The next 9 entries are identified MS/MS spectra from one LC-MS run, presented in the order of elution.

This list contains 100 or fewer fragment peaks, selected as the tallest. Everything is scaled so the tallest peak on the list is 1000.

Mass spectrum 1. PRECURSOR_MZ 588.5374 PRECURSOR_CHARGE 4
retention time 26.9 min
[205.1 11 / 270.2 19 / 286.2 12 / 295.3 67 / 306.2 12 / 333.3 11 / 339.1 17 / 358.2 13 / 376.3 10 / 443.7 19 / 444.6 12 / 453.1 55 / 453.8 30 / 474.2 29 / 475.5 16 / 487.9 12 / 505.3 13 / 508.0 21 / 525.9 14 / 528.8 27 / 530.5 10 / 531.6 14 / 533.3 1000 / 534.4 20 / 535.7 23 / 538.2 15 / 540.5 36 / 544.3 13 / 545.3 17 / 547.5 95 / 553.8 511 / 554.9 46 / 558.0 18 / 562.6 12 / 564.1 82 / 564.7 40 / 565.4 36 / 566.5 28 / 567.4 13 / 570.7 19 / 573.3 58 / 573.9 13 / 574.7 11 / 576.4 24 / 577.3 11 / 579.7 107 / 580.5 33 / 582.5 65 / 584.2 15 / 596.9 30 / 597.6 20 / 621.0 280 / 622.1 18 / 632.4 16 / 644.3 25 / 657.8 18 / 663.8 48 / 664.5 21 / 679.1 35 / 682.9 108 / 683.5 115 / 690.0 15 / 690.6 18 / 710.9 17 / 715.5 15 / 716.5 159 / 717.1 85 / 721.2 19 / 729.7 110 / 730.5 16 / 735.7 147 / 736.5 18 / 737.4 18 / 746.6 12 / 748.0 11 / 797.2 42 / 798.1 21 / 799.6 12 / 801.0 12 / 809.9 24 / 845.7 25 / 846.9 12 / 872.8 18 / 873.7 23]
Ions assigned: 295.3 [y4^2] | 565.4 [y9^2] | 679.1 [y11^2 +NI] | 809.9 [y13^2 +FD] | 564.1 [y14^3 +A] | 621.0 [y16^3 +AV] | 682.9 [y18^3 +GE] | 716.5 [y19^3 +T] | 735.7 [y20^3 +G] | 683.5 [b19^3] | 474.2 [b5-H2O] | 644.3 [b7-H2O]
Proposed peptide: FGTGEAVAFDNIDKAPEERER
Conf.: 99%
Precursor error: +0.7 ppm | Bond coverage: 10 of 20

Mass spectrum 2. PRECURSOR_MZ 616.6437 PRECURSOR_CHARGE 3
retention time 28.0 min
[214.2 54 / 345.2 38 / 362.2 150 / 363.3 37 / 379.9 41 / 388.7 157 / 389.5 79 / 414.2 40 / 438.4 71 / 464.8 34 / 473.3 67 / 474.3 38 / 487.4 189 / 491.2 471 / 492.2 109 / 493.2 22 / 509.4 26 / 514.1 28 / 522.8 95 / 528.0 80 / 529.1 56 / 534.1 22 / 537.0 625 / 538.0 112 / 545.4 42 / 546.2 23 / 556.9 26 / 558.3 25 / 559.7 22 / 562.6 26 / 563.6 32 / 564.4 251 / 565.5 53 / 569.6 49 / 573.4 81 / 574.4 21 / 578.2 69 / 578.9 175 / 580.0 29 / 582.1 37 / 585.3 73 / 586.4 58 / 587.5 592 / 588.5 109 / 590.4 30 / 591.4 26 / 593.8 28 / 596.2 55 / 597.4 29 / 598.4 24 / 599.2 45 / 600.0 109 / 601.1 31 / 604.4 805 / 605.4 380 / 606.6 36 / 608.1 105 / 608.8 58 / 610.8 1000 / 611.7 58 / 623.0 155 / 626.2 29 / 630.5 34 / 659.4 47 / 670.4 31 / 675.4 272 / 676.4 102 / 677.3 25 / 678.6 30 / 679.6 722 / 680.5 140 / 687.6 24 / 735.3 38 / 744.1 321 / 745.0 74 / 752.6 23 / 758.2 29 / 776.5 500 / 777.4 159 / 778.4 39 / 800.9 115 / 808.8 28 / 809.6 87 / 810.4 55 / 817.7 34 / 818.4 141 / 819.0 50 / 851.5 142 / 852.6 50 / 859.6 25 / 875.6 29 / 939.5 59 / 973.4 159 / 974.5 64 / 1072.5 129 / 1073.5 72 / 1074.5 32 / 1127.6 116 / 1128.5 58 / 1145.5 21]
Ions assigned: 362.2 [y3 +NTK] | 491.2 [y4 +E] | 604.4 [y5 +L] | 675.4 [y6 +A] | 776.5 [y7 +T] | 388.7 [y7^2] | 875.6 [y8 +V] | 818.4 [y15^2] | 214.2 [b2 +NV] | 659.4 [b6] | 973.4 [b9 +KDA] | 487.4 [b9^2] | 1072.5 [b10 +V] | 537.0 [b10^2] | 587.5 [b11^2 +T] | 623.0 [b12^2 +A] | 679.6 [b13^2 +L] | 744.1 [b14^2 +E] | 800.9 [b15^2 +N] | 851.5 [b16^2 +T] | 522.8 [y10-NH3^2 or y10-H2O^2] | 610.8 [prec-H2O^3] | 363.3 [y3 iso1] | 492.2 [y4 iso1] | 605.4 [y5 iso1] | 676.4 [y6 iso1] | 777.4 [y7 iso1] | 974.5 [b9 iso1] | 1073.5 [b10 iso1]
Proposed peptide: NVMQADKDAVTALENTK
Conf.: 99%
Precursor error: -0.1 ppm | Bond coverage: 10 of 16

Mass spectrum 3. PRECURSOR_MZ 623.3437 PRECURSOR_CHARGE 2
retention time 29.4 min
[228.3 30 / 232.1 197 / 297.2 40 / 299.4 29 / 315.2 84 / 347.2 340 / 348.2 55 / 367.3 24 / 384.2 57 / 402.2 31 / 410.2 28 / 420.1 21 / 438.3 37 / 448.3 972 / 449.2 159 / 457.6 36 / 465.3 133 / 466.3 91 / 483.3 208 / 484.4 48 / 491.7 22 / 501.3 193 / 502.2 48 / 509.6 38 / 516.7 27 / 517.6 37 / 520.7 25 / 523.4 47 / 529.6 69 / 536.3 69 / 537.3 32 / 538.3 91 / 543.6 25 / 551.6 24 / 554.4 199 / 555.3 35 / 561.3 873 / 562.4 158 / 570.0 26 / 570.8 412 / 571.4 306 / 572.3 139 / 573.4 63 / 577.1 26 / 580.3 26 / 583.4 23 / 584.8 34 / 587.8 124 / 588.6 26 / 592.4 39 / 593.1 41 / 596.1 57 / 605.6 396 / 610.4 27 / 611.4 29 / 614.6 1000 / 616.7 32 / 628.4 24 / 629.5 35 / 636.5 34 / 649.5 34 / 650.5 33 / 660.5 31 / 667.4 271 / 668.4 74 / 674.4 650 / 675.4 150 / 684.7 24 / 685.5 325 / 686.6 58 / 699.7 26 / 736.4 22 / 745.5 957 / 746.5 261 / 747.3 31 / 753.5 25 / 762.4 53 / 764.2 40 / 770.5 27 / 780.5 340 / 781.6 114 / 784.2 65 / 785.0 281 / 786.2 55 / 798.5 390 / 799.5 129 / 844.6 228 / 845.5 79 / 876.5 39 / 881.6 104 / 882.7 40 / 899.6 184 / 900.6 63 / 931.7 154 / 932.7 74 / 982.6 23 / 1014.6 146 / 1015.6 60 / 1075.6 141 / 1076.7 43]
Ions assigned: 232.1 [y2 +GR] | 347.2 [y3 +D] | 448.3 [y4 +T] | 561.3 [y5 +I] | 674.4 [y6 +L] | 745.5 [y7 +A] | 844.6 [y8 +V] | 931.7 [y9 +S] | 1075.6 [y11 +GS] | 538.3 [y11^2] | 228.3 [b3 +GLG] | 315.2 [b4 +S] | 402.2 [b5 +S] | 501.3 [b6 +V] | 685.5 [b8 +AL] | 798.5 [b9 +I] | 899.6 [b10 +T] | 1014.6 [b11 +D] | 297.2 [b4-H2O] | 384.2 [b5-H2O] | 483.3 [b6-H2O] | 554.4 [b7-H2O] | 667.4 [b8-H2O] | 780.5 [b9-H2O] | 881.6 [b10-H2O] | 614.6 [prec-H2O^2] | 449.2 [y4 iso1] | 484.4 [b6-H2O iso1] | 502.2 [b6 iso1] | 555.3 [b7-H2O iso1] | 562.4 [y5 iso1] | 668.4 [b8-H2O iso1] | 675.4 [y6 iso1] | 686.6 [b8 iso1] | 746.5 [y7 iso1] | 781.6 [b9-H2O iso1] | 799.5 [b9 iso1] | 845.5 [y8 iso1] | 882.7 [b10-H2O iso1] | 900.6 [b10 iso1] | 932.7 [y9 iso1] | 1015.6 [b11 iso1] | 1076.7 [y11 iso1]
Proposed peptide: GLGSSVALITDGR
Conf.: 99%
Precursor error: +0.3 ppm | Bond coverage: 10 of 12 | From protein: Dihydroxy-acid dehydratase (ilvD, A0ABT5USW9) | Taxon: Eubacterium limosum

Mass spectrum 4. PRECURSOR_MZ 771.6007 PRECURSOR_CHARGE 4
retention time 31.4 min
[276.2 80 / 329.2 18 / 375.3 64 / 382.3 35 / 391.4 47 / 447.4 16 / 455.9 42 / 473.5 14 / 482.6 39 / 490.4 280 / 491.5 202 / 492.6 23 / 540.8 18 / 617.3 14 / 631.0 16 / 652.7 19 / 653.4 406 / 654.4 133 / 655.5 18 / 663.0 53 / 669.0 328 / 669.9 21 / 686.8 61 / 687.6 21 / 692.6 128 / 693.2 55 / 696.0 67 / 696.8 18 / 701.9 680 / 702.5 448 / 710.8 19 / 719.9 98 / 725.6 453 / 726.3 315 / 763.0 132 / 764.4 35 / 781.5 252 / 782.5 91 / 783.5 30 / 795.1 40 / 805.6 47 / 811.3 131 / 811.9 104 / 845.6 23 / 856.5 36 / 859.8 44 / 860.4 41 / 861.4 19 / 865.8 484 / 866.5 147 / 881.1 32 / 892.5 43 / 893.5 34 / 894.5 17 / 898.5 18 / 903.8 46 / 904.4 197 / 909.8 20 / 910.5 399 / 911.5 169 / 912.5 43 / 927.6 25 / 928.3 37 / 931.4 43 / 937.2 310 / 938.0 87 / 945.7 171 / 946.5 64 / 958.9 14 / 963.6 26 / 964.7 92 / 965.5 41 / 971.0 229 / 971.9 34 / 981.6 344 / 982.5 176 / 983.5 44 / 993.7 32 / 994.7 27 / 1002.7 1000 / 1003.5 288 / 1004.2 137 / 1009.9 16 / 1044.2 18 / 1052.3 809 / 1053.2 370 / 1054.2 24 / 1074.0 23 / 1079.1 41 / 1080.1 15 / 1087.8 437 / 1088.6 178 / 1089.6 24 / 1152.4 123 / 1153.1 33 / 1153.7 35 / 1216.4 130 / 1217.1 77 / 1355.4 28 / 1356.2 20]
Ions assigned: 276.2 [y2 +TR] | 375.3 [y3 +V] | 490.4 [y4 +D] | 653.4 [y5 +Y] | 781.5 [y6 +Q] | 391.4 [y6^2] | 910.5 [y7 +E] | 455.9 [y7^2] | 981.6 [y8 +A] | 795.1 [b14^2] | 845.6 [b15^2 +T] | 881.1 [b16^2 +A] | 945.7 [b17^2 +E] | 1002.7 [b18^2 +N] | 669.0 [b18^3] | 1052.3 [b19^2 +V] | 701.9 [b19^3] | 1087.8 [b20^2 +A] | 725.6 [b20^3] | 1152.4 [b21^2 +E] | 1216.4 [b22^2 +Q] | 811.3 [b22^3] | 865.8 [b23^3 +Y] | 1355.4 [b24^2 +D] | 764.4 [y6-NH3] | 892.5 [y7-H2O] | 963.6 [y8-H2O] | 937.2 [b25^3 or b17-NH3^2] | 654.4 [y5 iso1] | 782.5 [y6 iso1] | 911.5 [y7 iso1] | 982.5 [y8 iso1]
Proposed peptide: DGLTDAFNHYHM(+15.99)GITAENVAEQYDVTR
Conf.: 98%
Precursor error: +0.3 ppm | Bond coverage: 12 of 26 | From protein: Acetyl-CoA acetyltransferase (B2M23_01195, A0AAC9QRC8) | Taxon: Eubacterium limosum

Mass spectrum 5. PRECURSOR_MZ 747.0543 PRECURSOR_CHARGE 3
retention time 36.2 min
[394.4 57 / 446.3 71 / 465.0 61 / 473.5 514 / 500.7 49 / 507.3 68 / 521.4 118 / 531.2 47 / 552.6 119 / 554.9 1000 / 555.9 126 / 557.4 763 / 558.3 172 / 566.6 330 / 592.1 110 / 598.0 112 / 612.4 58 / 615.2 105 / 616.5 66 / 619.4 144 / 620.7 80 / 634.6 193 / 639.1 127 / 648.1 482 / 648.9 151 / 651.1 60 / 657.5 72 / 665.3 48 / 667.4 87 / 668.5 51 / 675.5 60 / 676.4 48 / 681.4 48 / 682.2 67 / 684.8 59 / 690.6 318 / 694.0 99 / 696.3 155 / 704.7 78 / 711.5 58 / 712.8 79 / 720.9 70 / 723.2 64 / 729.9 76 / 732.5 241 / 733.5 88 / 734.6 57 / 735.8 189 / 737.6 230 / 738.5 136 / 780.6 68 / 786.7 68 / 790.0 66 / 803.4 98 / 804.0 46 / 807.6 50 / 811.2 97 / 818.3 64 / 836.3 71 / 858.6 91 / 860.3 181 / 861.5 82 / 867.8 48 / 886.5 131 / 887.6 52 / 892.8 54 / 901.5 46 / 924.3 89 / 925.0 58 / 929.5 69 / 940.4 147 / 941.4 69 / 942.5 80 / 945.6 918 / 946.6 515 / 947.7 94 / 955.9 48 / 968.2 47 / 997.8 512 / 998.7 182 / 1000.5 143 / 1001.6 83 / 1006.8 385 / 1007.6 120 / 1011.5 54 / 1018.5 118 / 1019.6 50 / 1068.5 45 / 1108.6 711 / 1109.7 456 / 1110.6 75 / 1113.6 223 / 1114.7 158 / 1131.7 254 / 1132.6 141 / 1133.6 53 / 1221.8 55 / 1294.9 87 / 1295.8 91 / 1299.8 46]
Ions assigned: 521.4 [y5] | 634.6 [y6 +I] | 945.6 [y9 +PDV] | 473.5 [y9^2] | 1108.6 [y10 +Y] | 554.9 [y10^2] | 1221.8 [y11 +I] | 690.6 [y13^2 +GT] | 811.2 [y15^2 +LQ] | 1006.8 [y18^2 +DYL] | 619.4 [b5] | 732.5 [b6 +L] | 1018.5 [b9 +QGT] | 1131.7 [b10 +I] | 566.6 [b10^2] | 1294.9 [b11 +Y] | 648.1 [b11^2] | 696.3 [b12^2 +P] | 803.4 [b14^2 +DV] | 968.2 [b17^2 +IES] | 557.4 [b10-H2O^2] | 639.1 [b11-H2O^2] | 860.3 [b15^2 or b7] | 946.6 [y9 iso1] | 1019.6 [b9 iso1] | 1109.7 [y10 iso1] | 1132.6 [b10 iso1]
Proposed peptide: NIDYLLQGTIYPDVIESGTK
Conf.: 99%
Precursor error: -0.4 ppm | Bond coverage: 11 of 19

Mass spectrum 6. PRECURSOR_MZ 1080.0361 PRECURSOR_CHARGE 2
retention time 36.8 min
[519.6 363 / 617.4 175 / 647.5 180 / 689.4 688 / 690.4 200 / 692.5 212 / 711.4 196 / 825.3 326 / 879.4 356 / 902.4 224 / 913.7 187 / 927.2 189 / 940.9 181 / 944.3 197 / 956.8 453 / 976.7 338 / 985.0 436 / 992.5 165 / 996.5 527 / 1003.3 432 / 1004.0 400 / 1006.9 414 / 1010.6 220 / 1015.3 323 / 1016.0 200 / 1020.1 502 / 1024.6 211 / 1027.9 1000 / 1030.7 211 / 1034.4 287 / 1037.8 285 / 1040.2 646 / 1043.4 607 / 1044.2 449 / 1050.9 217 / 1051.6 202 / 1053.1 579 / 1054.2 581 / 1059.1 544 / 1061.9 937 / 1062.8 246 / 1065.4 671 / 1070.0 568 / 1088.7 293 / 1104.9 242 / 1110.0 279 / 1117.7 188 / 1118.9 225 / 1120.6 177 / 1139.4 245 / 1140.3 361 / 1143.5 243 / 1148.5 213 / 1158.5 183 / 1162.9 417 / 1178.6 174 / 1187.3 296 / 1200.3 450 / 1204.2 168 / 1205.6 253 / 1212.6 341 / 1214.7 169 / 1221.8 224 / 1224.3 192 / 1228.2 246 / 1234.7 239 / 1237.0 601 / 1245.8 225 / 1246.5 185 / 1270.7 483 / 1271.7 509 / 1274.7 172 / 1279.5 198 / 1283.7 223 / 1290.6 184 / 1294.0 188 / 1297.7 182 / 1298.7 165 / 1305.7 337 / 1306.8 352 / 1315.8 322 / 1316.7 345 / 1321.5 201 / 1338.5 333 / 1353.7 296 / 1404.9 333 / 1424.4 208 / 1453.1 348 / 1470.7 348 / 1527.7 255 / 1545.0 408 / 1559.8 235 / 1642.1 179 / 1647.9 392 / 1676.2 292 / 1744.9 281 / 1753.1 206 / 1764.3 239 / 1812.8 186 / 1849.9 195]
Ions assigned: 689.4 [y7] | 1117.7 [y11] | 1404.9 [y14 +GMV] | 1647.9 [y17 +GGE] | 1849.9 [y19 +SD] | 1470.7 [b15] | 1024.6 [b11-H2O] | 1139.4 [b12-H2O] | 690.4 [y7 iso1]
Proposed peptide: LPVSDGGEGMVDSLLAVTGGER
Conf.: 90%
Precursor error: +0.0 ppm | Bond coverage: 5 of 21 | From protein: Glycerate kinase (B2M23_19700, A0AAC9QXK1) | Taxon: Eubacterium limosum

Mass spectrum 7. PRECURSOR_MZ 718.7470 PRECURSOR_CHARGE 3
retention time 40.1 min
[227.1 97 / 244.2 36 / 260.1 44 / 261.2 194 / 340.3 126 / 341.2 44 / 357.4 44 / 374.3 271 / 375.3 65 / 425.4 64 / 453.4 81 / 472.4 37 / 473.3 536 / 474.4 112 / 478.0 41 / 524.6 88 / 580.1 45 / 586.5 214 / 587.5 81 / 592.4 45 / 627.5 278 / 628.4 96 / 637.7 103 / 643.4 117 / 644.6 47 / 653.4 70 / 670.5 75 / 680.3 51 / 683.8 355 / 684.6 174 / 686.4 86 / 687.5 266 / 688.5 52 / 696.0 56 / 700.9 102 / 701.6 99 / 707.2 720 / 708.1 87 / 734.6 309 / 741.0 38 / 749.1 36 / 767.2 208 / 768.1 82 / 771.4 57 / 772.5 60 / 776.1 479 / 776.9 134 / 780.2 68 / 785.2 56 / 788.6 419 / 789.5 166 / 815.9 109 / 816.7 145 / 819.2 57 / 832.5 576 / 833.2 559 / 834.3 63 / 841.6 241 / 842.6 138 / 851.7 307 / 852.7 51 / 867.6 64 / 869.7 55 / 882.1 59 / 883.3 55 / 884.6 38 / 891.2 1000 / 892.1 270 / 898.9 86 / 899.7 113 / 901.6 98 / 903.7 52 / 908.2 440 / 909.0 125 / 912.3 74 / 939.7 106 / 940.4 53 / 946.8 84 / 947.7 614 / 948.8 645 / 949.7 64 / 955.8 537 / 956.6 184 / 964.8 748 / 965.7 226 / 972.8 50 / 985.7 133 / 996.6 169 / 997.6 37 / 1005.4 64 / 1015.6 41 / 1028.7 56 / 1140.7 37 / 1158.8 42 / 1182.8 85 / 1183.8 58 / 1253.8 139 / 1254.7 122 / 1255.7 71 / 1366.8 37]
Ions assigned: 261.2 [y2 +NK] | 374.3 [y3 +L] | 473.3 [y4 +V] | 586.5 [y5 +L] | 687.5 [y6 +T] | 788.6 [y7 +T] | 901.6 [y8 +L] | 972.8 [y9 +A] | 1158.8 [y11 +GE] | 580.1 [y11^2] | 815.9 [y15^2] | 851.7 [y16^2 +A] | 908.2 [y17^2 +I] | 964.8 [y18^2 +I] | 227.1 [b2 +LL] | 340.3 [b3 +I] | 453.4 [b4 +I] | 524.6 [b5 +A] | 653.4 [b6 +E] | 867.6 [b8 +DV] | 996.6 [b9 +E] | 1182.8 [b11 +GE] | 1253.8 [b12 +A] | 627.5 [b12^2] | 1366.8 [b13 +L] | 683.8 [b13^2] | 734.6 [b14^2 +T] | 785.2 [b15^2 +T] | 841.6 [b16^2 +L] | 891.2 [b17^2 +V] | 947.7 [b18^2 +L] | 244.2 [y2-NH3] | 357.4 [y3-NH3] | 670.5 [y6-NH3] | 1140.7 [y11-H2O] | 776.1 [b15-H2O^2] | 832.5 [b16-H2O^2] | 882.1 [b17-H2O^2] | 425.4 [a4] | 375.3 [y3 iso1] | 474.4 [y4 iso1] | 587.5 [y5 iso1] | 688.5 [y6 iso1] | 789.5 [y7 iso1] | 997.6 [b9 iso1] | 1183.8 [b11 iso1] | 1254.7 [b12 iso1]
Proposed peptide: LLIIAEDVEGEALTTLVLNK
Conf.: 99%
Precursor error: -0.2 ppm | Bond coverage: 15 of 19

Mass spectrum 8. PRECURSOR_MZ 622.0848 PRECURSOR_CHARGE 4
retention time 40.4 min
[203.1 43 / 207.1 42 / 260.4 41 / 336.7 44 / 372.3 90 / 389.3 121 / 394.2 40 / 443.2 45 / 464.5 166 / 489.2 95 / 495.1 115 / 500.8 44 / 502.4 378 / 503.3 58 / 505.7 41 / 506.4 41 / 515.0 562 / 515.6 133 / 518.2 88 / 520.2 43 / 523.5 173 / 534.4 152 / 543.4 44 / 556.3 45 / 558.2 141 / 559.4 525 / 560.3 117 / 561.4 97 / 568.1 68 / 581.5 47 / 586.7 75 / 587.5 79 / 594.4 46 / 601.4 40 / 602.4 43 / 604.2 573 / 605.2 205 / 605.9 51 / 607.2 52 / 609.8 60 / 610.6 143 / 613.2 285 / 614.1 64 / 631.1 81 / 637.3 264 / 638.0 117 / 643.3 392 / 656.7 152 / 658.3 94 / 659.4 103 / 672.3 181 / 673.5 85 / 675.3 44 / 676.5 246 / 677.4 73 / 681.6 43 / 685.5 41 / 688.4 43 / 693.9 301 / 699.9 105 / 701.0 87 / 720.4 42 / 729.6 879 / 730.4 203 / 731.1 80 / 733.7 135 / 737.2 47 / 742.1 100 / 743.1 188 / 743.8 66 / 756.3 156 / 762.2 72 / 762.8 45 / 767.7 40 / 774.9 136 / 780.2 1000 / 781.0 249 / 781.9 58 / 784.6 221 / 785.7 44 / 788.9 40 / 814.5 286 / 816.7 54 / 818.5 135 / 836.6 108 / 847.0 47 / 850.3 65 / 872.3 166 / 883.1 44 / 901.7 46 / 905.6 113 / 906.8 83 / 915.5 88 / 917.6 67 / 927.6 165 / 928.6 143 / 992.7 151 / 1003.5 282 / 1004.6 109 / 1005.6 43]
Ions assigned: 389.3 [y3 +ELK] | 502.4 [y4 +L] | 559.4 [y5 +G] | 658.3 [y6 +V] | 1003.5 [y9 +SEE] | 729.6 [y14^2] | 780.2 [y15^2 +T] | 836.6 [y16^2 +L] | 872.3 [y17^2 +A] | 203.1 [b2 +AM] | 814.5 [b8] | 927.6 [b9 +L] | 515.0 [b10^2 +T] | 685.5 [b14^2] | 742.1 [b15^2 +I] | 992.7 [b20^2] | 676.5 [b14-H2O^2] | 905.6 [b18-H2O^2] | 372.3 [y3-NH3 or b7^2] | 672.3 [b6 or y12^2] | 503.3 [y4 iso1] | 560.3 [y5 iso1] | 1004.6 [y9 iso1]
Proposed peptide: AMLQDIAALTGGQVISEEVGLELK
Conf.: 99%
Precursor error: -1.8 ppm | Bond coverage: 11 of 23

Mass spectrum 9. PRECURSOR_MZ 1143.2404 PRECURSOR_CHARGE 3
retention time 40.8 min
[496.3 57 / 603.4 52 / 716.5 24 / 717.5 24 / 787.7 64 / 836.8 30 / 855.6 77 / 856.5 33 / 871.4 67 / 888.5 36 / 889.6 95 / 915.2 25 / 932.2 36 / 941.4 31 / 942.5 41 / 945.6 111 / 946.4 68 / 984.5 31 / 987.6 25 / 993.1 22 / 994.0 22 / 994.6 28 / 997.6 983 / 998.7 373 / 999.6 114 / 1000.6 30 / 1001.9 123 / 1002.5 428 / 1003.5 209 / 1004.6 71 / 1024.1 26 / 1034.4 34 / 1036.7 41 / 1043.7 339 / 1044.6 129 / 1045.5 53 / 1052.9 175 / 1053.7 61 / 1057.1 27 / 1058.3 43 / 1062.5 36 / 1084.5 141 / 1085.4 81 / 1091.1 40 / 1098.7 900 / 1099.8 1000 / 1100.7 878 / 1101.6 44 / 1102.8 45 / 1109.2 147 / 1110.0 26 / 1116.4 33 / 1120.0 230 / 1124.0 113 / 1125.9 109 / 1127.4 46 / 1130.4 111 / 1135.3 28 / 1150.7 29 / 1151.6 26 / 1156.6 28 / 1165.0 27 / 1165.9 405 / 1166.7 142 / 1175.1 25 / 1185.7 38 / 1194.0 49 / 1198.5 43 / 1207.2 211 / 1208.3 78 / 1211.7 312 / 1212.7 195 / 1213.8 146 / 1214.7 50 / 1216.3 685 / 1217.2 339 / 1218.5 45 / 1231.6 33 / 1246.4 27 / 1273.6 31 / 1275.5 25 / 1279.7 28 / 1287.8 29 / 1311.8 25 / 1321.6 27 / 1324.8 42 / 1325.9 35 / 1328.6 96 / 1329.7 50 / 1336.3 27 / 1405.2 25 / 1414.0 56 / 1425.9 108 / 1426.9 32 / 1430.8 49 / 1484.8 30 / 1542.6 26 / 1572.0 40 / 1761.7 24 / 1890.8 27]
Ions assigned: 603.4 [y5] | 716.5 [y6 +I] | 997.6 [y9 +PIA] | 1098.7 [y10 +T] | 1211.7 [y11 +I] | 1324.8 [y12 +L] | 1425.9 [y13 +T] | 1328.6 [y24^2] | 496.3 [b5] | 871.4 [b8 +EM(+15.99)V] | 1002.5 [b9 +M] | 1484.8 [b14] | 945.6 [b17^2 +EM(+15.99)E] | 1001.9 [b18^2 +I] | 1052.9 [b19^2 +T] | 1109.2 [b20^2 +L] | 1165.9 [b21^2 +I] | 1216.3 [b22^2 +T] | 984.5 [b9-H2O] | 1043.7 [b19-H2O^2] | 1207.2 [b22-H2O^2] | 998.7 [y9 iso1] | 1003.5 [b9 iso1] | 1212.7 [y11 iso1] | 1325.9 [y12 iso1] | 1426.9 [y13 iso1]
Proposed peptide: LPEGVEM(+15.99)VMPGDNVEM(+15.99)EITLITPIAIEEGLR
Conf.: 85%
Could also be: LPEGVEMVM(+15.99)PGDNVEM(+15.99)EITLITPIAIEEGLR - 10%
Precursor error: +0.6 ppm | Bond coverage: 13 of 30

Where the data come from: The biological material was derived from Eubacterium limosum. The sample: strain: ATCC 8486; genome: CP019962.1; material: cells; treatment: gamma-butyrobetaine as growth substrate; dose: 50 mM; medium: defined anaerobic low salt medium. The protease here was trypsin. Mass spectrometer: Orbitrap Fusion. Fragment masses are of low resolution, good to about 0.5 m/z.